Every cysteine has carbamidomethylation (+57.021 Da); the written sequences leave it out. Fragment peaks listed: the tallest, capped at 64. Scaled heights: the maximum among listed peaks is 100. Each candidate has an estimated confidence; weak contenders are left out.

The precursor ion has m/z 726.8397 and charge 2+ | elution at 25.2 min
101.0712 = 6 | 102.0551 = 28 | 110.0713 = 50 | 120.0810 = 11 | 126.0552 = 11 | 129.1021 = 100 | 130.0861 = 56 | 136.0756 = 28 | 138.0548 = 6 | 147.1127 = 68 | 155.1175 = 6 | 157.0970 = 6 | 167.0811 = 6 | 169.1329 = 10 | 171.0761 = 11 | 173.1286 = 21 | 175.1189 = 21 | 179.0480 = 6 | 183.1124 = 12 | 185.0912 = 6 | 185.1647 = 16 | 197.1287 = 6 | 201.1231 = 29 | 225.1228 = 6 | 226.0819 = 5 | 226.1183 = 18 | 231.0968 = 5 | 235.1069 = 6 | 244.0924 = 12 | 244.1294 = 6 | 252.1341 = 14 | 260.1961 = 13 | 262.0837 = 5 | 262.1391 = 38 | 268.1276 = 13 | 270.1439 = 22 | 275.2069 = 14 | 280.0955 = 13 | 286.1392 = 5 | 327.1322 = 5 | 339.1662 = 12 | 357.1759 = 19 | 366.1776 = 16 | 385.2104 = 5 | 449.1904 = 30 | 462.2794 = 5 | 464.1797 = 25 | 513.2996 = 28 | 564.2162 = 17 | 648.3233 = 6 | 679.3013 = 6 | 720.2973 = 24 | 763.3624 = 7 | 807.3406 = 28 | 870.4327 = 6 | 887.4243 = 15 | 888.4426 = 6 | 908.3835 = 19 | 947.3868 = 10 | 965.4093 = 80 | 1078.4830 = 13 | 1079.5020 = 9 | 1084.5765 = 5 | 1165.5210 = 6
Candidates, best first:
#1 LSSSLGTSGVDCNR 0.99
Modifications: only the fixed ones; Formula: C56H97N19O24S; Mass error: -1.8 ppm; Matched intensity: 33%; Backbone bonds with an ion: 10 of 13; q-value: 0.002; Protein match: Basic helix-loop-helix ARNT-like protein 1 (BMAL1, O00327); Position in protein: 24-37; Measured neutral mass: 1451.665 Da; Termini: one end was not made by the enzyme
Fragment matches: 173.1286 -> a2, 175.1189 -> y1, 183.1124 -> b2-18, 201.1231 -> b2, 226.1183 -> internal SGV-18, 244.1294 -> internal SGV, 270.1439 -> b3-18, 357.1759 -> b4-18, 449.1904 -> y3, 564.2162 -> y4, 720.2973 -> y6, 807.3406 -> y7, 908.3835 -> y8, 947.3868 -> y9-18, 965.4093 -> y9, 1078.4830 -> y10, 1165.5210 -> y11

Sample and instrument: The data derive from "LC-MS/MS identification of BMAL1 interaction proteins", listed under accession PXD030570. Sample: Homo sapiens. Cleavage enzyme: trypsin. Fragment spectra were generated by HCD and measured on Q Exactive.